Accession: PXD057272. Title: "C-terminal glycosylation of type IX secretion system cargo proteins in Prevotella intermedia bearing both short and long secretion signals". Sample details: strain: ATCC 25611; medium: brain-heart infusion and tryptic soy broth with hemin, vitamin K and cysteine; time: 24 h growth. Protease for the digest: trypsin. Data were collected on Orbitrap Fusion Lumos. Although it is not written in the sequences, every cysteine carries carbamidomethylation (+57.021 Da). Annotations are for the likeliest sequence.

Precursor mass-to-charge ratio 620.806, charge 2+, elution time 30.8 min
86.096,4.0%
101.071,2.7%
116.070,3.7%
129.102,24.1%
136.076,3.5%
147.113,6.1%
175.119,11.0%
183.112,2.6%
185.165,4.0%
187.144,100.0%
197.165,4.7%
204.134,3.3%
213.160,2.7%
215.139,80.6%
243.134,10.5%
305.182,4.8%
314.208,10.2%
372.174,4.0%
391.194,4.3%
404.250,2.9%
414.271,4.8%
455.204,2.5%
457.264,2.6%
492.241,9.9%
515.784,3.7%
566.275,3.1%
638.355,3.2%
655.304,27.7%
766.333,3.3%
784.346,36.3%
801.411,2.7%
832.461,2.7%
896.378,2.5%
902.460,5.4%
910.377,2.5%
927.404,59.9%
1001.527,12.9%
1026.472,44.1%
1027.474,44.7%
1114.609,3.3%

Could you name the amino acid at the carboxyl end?
Arginine, i.e. R.

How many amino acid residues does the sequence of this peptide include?
Residues: 10.

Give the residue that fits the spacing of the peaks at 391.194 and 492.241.
A residue mass of 101.048, that of threonine (T), matches the observed gap of 101.047.

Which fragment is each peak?
| m/z | ion |
|---|---|
| 175.119 | y1 |
| 391.194 | y3 |
| 492.241 | y4 |
| 655.304 | y5 |
| 784.346 | y6 |
| 927.404 | y7 |
| 1026.472 | y8 |
| 215.139 | b2 |
| 314.208 | b3 |
| 457.264 | b4 |
| 766.333 | y6-H2O |
| 910.377 | y7-NH3 |
| 455.204 | y7-H2O^2+ |
| 187.144 | a2 |
| 185.165 | int(LV-CO) |
| 213.160 | int(LV) |
| 243.134 | int(VE[Methyl]) |
| 372.174 | int(VE[Methyl]E) |
| 86.096 | imm. L/I |
| 136.076 | imm. Y |
| 1027.474 | y8 iso1 |

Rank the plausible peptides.
TLVE[Methyl]EYTSER (0.90)

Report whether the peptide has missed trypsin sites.
Zero.

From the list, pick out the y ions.
y1, y3, y4, y5, y6, y7 and y8.